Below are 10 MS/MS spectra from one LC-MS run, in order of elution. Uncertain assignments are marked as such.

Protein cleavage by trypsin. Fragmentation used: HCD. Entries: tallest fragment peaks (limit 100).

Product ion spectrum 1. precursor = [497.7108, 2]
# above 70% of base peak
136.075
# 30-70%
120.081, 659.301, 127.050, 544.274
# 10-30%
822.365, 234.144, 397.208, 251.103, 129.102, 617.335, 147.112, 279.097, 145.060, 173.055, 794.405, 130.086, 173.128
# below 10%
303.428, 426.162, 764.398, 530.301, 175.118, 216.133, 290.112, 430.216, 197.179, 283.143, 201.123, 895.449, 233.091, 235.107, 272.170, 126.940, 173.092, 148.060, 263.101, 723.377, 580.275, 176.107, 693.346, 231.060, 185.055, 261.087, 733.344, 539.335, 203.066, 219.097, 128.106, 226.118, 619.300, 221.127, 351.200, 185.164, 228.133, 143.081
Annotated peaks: 147.11 y1 +K, 234.14 y2 +S, 397.21 y3 +Y, 544.27 y4 +F, 659.30 y5 +D, 822.37 y6 +Y, 173.06 b2 +GD, 129.10 y1-18, 130.09 y1-17, 216.13 y2-18, 145.06 a2, 233.09 internal-YS-18, 235.11 internal-DF-28, 251.10 internal-YS, 263.10 internal-DF, 279.10 internal-DY, 426.16 internal-YDF, 120.08 Imm-F, 136.08 Imm-Y
Likeliest peptide: GDYDFYSK (prob. 99%)
Formula: C46H59N9O16 | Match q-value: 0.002 | Peptide ends: one end was not made by the enzyme

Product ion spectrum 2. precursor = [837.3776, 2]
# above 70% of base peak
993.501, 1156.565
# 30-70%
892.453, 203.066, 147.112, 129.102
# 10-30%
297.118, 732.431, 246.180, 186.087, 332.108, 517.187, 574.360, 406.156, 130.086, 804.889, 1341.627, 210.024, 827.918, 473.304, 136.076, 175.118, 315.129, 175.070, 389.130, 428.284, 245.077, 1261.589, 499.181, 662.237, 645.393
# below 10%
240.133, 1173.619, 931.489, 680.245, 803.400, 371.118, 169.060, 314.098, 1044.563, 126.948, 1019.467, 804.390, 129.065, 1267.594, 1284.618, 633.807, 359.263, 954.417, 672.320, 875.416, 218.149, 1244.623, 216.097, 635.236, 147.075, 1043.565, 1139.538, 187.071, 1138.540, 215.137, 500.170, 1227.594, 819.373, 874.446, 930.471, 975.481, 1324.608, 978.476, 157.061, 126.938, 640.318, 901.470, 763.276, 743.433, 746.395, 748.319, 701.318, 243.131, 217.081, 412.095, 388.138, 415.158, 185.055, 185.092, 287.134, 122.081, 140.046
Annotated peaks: 147.11 y1 +K, 246.18 y2 +V, 359.26 y3 +I, 473.30 y4 +N, 574.36 y5 +T, 645.39 y6 +A, 732.43 y7 +S, 892.45 y8 +C(cam), 993.50 y9 +T, 1156.57 y10 +Y, 1284.62 y11 +Q, 1341.63 y12 +G, 203.07 b2 +SD, 332.11 b3 +E, 389.13 b4 +G, 517.19 b5 +Q, 680.25 b6 +Y, 129.10 y1-18, 130.09 y1-17, 874.45 y8-18, 875.42 y8-17, 975.48 y9-18, 1138.54 y10-18, 1139.54 y10-17, 1267.59 y11-17, 633.81 y11-18(2+), 1324.61 y12-17, 185.06 b2-18, 314.10 b3-18, 371.12 b4-18, 499.18 b5-18, 662.24 b6-18, 763.28 b7-18, 175.07 a2, 169.06 internal-EG-18, 186.09 internal-GQ, 187.07 internal-EG, 216.10 internal-TN, 217.08 internal-DE-28, 245.08 internal-DE, 287.13 internal-ATN, 297.12 internal-EGQ-18, 315.13 internal-EGQ, 136.08 Imm-Y
Likeliest peptide: SDEGQYTC(cam)SATNIVK selected as M+1 (prob. 99%)
Formula: C68H109N19O28S | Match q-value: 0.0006

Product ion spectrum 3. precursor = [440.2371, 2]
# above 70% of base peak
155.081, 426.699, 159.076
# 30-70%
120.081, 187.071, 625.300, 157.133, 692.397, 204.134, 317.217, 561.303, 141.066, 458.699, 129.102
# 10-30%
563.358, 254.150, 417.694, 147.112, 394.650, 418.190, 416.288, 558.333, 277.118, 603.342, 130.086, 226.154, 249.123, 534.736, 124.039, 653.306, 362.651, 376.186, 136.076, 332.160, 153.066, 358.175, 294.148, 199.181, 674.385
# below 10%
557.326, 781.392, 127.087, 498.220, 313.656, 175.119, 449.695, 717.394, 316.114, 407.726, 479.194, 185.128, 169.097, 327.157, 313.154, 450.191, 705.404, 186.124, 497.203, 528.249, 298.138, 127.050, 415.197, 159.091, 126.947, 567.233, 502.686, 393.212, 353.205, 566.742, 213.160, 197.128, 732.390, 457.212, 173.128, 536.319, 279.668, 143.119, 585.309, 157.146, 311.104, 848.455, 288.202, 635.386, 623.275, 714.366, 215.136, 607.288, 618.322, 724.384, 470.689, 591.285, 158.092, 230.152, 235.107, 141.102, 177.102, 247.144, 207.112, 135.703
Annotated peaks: 147.11 y1 +K, 204.13 y2 +G, 317.22 y3 +L, 416.29 y4 +V, 563.36 y5 +F, 692.40 y6 +E, 187.07 b2 +GE, 316.11 b3 +E, 129.10 y1-18, 130.09 y1-17, 186.12 y2-18, 674.39 y6-18, 159.08 a2, 358.18 internal-EFV-18, 376.19 internal-EFV, 120.08 Imm-F
Likeliest peptide: GEEFVLGK selected as M+1 (prob. 99%)
Formula: C40H63N9O13 | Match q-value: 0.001 | Protein: Malate dehydrogenase (MDH2, A0A2B4RQH9)

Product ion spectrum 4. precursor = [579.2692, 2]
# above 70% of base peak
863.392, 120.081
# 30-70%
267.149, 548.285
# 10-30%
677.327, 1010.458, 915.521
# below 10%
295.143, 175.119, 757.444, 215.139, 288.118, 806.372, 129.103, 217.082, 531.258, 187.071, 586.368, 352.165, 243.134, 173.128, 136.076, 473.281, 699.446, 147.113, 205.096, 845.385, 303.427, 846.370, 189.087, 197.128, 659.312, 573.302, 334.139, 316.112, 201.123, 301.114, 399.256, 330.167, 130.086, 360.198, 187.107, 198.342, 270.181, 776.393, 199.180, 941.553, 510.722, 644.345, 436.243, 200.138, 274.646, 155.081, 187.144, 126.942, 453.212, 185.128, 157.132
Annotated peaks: 175.12 y1 +R, 548.29 y4 +PLM(diox), 274.65 y4(2+), 677.33 y5 +E, 806.37 y6 +E, 863.39 y7 +G, 1010.46 y8 +F, 295.14 b2 +FF, 352.17 b3 +G, 531.26 y4-17, 659.31 y5-18, 330.17 y5-18(2+), 845.39 y7-18, 846.37 y7-17, 267.15 a2, 187.07 internal-GE, 205.10 internal-FG, 316.11 internal-GEE, 334.14 internal-FGE, 120.08 Imm-F
Likeliest peptide: FFGEEPLM(diox)R (prob. 90%)
Formula: C52H76N12O16S | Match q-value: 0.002

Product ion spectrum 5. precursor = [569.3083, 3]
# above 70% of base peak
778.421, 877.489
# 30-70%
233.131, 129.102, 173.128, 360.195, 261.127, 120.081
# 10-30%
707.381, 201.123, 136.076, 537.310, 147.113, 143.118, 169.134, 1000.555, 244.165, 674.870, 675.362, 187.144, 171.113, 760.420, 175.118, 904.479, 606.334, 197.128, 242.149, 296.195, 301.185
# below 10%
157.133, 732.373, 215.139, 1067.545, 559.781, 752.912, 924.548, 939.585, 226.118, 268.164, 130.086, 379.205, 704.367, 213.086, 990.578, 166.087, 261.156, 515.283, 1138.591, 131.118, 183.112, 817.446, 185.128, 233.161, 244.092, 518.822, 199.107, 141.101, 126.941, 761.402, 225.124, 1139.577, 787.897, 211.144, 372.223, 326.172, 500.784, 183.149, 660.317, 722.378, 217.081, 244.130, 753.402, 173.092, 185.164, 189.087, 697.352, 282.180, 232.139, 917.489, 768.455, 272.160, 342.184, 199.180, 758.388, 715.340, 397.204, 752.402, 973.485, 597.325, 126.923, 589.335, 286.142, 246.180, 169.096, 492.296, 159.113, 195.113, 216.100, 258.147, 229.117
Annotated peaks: 175.12 y1 +R, 360.20 y3 +GQ, 589.34 y5 +KT, 704.37 y6 +D, 817.45 y7 +I, 904.48 y8 +S, 1067.55 y9 +Y, 1138.59 y10 +A, 674.87 y12(2+) +PL, 732.37 y13(2+) +D, 242.15 b2 +IQ, 787.90 y14-17(2+), 225.12 b2-17, 136.08 Imm-Y
Likeliest peptide: IQDPLAYSIDKTGQR selected as M+1 (prob. 90%)
Formula: C74H121N21O25 | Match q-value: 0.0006

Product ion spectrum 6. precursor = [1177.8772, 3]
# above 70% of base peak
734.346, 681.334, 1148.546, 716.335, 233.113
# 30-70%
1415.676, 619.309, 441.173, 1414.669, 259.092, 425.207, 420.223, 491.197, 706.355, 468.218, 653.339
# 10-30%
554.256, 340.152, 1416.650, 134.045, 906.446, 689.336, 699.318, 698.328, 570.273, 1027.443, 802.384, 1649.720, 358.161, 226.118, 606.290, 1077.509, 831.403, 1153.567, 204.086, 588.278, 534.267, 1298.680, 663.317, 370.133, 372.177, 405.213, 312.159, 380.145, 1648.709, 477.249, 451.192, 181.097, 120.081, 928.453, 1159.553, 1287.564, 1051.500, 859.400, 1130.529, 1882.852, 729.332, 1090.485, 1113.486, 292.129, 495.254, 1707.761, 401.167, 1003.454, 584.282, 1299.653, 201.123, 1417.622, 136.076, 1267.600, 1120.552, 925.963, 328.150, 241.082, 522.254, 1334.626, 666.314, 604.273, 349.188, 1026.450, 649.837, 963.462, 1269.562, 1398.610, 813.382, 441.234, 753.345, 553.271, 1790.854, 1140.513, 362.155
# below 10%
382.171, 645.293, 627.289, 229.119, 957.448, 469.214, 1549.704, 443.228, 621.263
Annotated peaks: 134.05 y1 +D, 233.11 y2 +V, 362.16 y3 +E, 491.20 y4 +E, 604.27 y5 +I, 802.38 y7 +PT, 859.40 y8 +G, 1003.45 y10 +SG, 1090.49 y11 +S, 1648.71 y17, 405.21 b3 +LYQ, 606.29 b6 +GSG, 663.32 b7 +G, 734.35 b8 +A, 831.40 b9 +P, 928.45 b10 +P, 1153.57 b13 +PGA, 1267.60 b15 +GG, 1414.67 b16 +F, 588.28 b6-18, 645.29 b7-18, 716.34 b8-18, 813.38 b9-18, 706.36 a8, 226.12 internal-GAP, 340.15 internal-EEV-18, 349.19 internal-PPPG, 358.16 internal-EEV, 372.18 internal-IEE, 401.17 internal-PTSD, 420.22 internal-PPPGA, 441.23 internal-PTIE, 468.22 internal-PQGGGA, 570.27 internal-PTIEE, 120.08 Imm-F, 136.08 Imm-Y, 1415.68 b16 isotope, 1649.72 y17 isotope
Likeliest peptide: LYQGSGGAPPPGAGGFPQGGGAPTSDSASSGGPTIEEVD selected as M+2 (prob. 95%)
Formula: C150H225N41O58 | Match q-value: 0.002

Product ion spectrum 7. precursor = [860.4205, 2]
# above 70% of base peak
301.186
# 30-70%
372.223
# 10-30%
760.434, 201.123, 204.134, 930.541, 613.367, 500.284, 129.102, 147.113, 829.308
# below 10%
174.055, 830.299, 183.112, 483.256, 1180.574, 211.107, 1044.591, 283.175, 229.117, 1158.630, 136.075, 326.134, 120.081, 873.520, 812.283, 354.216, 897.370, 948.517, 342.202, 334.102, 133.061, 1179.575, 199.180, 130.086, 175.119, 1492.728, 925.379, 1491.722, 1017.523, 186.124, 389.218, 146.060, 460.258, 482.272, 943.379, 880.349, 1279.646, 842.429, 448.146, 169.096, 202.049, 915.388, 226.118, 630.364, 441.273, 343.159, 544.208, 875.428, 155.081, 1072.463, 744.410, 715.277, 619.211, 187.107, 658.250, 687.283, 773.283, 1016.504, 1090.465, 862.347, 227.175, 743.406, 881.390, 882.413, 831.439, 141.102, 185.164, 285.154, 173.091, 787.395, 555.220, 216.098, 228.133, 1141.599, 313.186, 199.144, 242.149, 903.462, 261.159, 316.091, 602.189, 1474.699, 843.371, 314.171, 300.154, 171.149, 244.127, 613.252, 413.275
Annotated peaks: 147.11 y1 +K, 204.13 y2 +G, 301.19 y3 +P, 372.22 y4 +A, 500.28 y5 +Q, 613.37 y6 +L, 760.43 y7 +F, 873.52 y8 +I, 930.54 y9 +G, 1044.59 y10 +N, 1158.63 y11 +N, 1491.72 y13 +DW(diox), 229.12 b2 +EV, 129.10 y1-18, 130.09 y1-17, 186.12 y2-18, 187.11 y2-17, 283.18 y3-18, 354.22 y4-18, 483.26 y5-17, 743.41 y7-17, 1141.60 y11-17, 1474.70 y13-17, 211.11 b2-18, 326.13 b3-18, 544.21 b4-18, 658.25 b5-18, 829.31 b7-18, 830.30 b7-17, 943.38 b8-17, 201.12 a2, 141.10 internal-AP-28, 155.08 internal-PG, 169.10 internal-AP, 226.12 internal-APG, 242.15 internal-LQ, 261.16 internal-IF, 285.15 internal-NGI, 313.19 internal-LQA, 334.10 internal-DW(diox), 389.22 internal-FLQ, 448.15 internal-DW(diox)N, 460.26 internal-FLQA, 120.08 Imm-F, 1492.73 y13 isotope
Likeliest peptide: EVDW(diox)NNGIFLQAPGK (prob. 90%)
Formula: C77H114N20O25 | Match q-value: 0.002

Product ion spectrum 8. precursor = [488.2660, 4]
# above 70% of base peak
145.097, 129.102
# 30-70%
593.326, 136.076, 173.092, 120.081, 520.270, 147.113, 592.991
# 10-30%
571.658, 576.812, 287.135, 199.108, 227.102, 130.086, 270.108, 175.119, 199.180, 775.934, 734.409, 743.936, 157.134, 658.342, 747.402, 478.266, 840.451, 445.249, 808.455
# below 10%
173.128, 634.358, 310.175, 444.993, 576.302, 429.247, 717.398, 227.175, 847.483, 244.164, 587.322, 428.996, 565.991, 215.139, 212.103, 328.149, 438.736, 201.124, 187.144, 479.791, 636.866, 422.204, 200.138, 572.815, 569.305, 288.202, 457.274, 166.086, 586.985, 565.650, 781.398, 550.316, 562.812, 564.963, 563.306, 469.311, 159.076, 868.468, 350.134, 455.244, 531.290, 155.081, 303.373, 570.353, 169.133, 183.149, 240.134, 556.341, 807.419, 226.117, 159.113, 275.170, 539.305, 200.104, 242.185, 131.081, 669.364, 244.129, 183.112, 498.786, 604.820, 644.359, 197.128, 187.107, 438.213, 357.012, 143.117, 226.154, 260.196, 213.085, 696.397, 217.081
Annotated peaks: 147.11 y1 +K, 422.20 y4 +MGS, 634.36 y6 +IV, 781.40 y7 +M(ox), 455.24 y8(2+) +K, 569.31 y10(2+) +ID, 604.82 y11(2+) +A, 775.93 y14(2+) +TLK, 840.45 y15(2+) +E, 592.99 y16(3+) +P, 444.99 y16(4+), 173.09 b2 +TA, 658.34 b12(2+), 129.10 y1-18, 130.09 y1-17, 717.40 y7-64, 743.94 y14-64(2+), 808.46 y15-64(2+), 155.08 b2-18, 145.10 a2, 328.15 internal-PET, 593.33 y16(3+) isotope
Likeliest peptide: TAPETLKAIDKM(ox)IVMGSK selected as M+1 (prob. 98%)
Formula: C84H149N21O27S2 | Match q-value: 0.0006

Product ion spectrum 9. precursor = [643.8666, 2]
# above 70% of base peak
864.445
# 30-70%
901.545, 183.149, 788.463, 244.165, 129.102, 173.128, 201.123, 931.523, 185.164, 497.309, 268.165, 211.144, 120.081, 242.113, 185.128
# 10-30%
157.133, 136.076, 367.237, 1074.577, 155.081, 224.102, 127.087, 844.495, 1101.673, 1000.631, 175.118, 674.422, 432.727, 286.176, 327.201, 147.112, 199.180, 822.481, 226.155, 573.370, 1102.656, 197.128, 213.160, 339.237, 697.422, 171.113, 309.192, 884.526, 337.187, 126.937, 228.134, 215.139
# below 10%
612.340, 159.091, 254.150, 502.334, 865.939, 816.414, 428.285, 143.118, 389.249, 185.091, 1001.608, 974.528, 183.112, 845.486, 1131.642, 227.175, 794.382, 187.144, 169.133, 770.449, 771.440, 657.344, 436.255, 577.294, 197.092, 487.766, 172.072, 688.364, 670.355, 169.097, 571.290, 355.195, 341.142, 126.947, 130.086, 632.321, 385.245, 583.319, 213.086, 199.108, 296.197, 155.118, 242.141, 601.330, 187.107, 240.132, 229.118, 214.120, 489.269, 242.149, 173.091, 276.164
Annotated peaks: 147.11 y1 +K, 244.17 y2 +P, 497.31 y5 +PGV, 697.42 y7 +SL, 844.50 y8 +F, 931.52 y9 +S, 1131.64 y11 +SL, 155.08 b2 +GP, 242.11 b3 +S, 355.20 b4 +L, 129.10 y1-18, 130.09 y1-17, 226.16 y2-18, 224.10 b3-18, 337.19 b4-18, 571.29 b6-18, 127.09 a2, 214.12 a3, 327.20 a4, 254.15 internal-PGV, 268.17 internal-LPG, 120.08 Imm-F
Likeliest peptide: GPSLSFSLPGVPK selected as M+1 (prob. 99%)
Formula: C60H96N14O17 | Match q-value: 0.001

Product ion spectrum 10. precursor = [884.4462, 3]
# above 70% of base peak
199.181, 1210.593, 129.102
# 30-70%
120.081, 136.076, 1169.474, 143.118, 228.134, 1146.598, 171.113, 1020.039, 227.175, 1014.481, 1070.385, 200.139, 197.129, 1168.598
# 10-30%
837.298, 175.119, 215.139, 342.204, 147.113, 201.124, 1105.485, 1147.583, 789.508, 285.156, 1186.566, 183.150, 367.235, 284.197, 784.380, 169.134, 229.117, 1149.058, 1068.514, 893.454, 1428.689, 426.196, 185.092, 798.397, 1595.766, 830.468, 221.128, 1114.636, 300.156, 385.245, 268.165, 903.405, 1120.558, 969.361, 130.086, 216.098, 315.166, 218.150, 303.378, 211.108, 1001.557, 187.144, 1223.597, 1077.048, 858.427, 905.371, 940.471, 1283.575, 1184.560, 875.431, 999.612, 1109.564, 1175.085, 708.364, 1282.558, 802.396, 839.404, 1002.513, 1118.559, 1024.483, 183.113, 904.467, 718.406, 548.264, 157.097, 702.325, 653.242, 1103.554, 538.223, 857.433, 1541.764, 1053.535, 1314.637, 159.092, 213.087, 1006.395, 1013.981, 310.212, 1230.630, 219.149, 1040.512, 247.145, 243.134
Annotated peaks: 175.12 y1 +R, 708.36 y6, 893.45 y8 +GQ, 1040.51 y9 +F, 1014.48 y17(2+), 1120.56 y19(2+) +VI, 228.13 b2 +NL, 315.17 b3 +S, 875.43 y8-18, 211.11 b2-17, 200.14 a2, 120.08 Imm-F
Likeliest peptide: NLSPVITEEKLQ(deam)EEFGQFGTVER (prob. 60%); NLSPVITEEKLQEEFGQFGTVER selected as M+1 (prob. 5%)
Deamidation and a 13C precursor both add about 1 Da.